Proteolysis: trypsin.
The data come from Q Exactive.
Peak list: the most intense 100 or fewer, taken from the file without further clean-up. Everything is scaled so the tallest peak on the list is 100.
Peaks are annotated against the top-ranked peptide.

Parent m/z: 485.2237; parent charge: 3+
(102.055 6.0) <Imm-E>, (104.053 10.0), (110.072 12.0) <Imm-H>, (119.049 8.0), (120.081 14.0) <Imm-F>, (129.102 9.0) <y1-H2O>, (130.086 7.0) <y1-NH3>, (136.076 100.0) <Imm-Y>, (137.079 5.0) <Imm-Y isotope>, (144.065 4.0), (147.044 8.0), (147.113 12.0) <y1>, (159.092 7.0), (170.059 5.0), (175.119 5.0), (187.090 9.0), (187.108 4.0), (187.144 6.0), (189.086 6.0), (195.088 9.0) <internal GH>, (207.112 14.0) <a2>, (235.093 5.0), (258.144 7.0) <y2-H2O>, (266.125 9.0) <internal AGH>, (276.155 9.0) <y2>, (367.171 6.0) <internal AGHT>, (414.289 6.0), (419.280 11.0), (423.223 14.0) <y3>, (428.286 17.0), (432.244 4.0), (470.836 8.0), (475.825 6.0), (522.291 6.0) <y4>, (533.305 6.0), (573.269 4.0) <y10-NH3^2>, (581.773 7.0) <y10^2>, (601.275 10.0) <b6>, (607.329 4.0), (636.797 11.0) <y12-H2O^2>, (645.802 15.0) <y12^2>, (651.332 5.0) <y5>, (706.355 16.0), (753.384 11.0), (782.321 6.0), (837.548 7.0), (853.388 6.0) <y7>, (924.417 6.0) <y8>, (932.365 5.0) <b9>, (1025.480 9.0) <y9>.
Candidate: YAGHTASDEVFEK
How sure: 99%
Modified residues: none | Molecular formula: C64H92N16O23 | Theoretical neutral mass: 1452.6521 Da | Backbone bonds with an ion: 10 of 12 | Residues the ladder does not order: A2-G3, S7-D8